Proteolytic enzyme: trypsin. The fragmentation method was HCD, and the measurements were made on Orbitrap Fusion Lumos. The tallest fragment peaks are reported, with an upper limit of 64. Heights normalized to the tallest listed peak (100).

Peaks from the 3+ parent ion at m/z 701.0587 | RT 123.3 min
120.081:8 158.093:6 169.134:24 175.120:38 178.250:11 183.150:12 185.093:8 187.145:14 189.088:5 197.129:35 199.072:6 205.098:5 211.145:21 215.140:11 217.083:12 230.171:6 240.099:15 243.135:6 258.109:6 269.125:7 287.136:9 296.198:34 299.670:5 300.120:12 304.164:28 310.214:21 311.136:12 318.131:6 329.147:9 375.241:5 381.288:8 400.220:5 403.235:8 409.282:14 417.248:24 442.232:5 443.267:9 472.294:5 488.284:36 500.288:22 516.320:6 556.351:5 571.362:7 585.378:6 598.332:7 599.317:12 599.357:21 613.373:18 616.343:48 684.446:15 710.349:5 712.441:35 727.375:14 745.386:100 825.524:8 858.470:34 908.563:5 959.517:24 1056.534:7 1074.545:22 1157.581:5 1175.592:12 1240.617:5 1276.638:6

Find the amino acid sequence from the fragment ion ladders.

Converting the precursor at m/z 701.0587 (3+) to neutral mass gives 2100.154 Da.

y series read C-terminus first; origin at water plus a proton (19.018):
y1 175.120: +156.102 = R
y2 304.164: +129.044 = E
y3 417.248: +113.084 = L/I
y4 488.284: +71.036 = A
y5 616.343: +128.059 = Q
y6 745.386: +129.043 = E
y7 858.470: +113.084 = L/I
y8 959.517: +101.047 = T
y9 1074.545: +115.028 = D
y10 1175.592: +101.047 = T
y11 1276.638: +101.046 = T
From: last y ion; to: whole peptide (MH+); difference: 824.52 = an unread stretch

b ladder as read from the N-terminus, with a proton (1.007) as the base:
b2 211.145: +210.138 = a gap that fits L/I + P (order open)
b3 310.214: +99.069 = V
b4 409.282: +99.068 = V
b5 556.351: +147.069 = F
b6 613.373: +57.022 = G
b7 712.441: +99.068 = V
b8 825.524: +113.083 = L/I

Partial sequence: [210.138]VVFGVLTTDTLEQALER. Mass does not tell L from I, so L stands for either.

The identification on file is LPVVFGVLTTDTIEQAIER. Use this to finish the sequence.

Gap 210.138 -> LP (210.137)
Calculated mass 2100.147 Da; observed 2100.154 Da.

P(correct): 99%
Fragment ions: 120.08 = imm. F | 158.09 = y1-17 | 169.13 = int PV-28 | 175.12 = y1 | 183.15 = a2 | 187.15 = int LT-28 | 189.09 = int TD-28 | 197.13 = int PV | 199.07 = int TD-18 | 205.10 = int FG | 211.15 = b2 | 215.14 = int LT | 217.08 = int TD | 240.10 = int EQ-18 | 243.14 = int IE | 258.11 = int EQ | 287.14 = y2-17 | 296.20 = int PVV | 299.67 = y5-18^2 | 300.12 = int TTD-18 | 304.16 = y2 | 310.21 = b3 | 311.14 = int EQA-18 | 318.13 = int TTD | 329.15 = int EQA | 381.29 = a4 | 400.22 = y3-17 | 403.24 = int VVFG | 409.28 = b4 | 417.25 = y3 | 442.23 = int IEQA | 443.27 = int PVVF | 488.28 = y4 | 500.29 = int PVVFG | 556.35 = b5 | 585.38 = a6 | 598.33 = y5-18 | 599.32 = y5-17 | 599.36 = int PVVFGV | 613.37 = b6 | 616.34 = y5 | 684.45 = a7 | 712.44 = b7 | 727.38 = y6-18 | 745.39 = y6 | 825.52 = b8 | 858.47 = y7 | 908.56 = b9-18 | 959.52 = y8 | 1056.53 = y9-18 | 1074.55 = y9 | 1157.58 = y10-18 | 1175.59 = y10 | 1276.64 = y11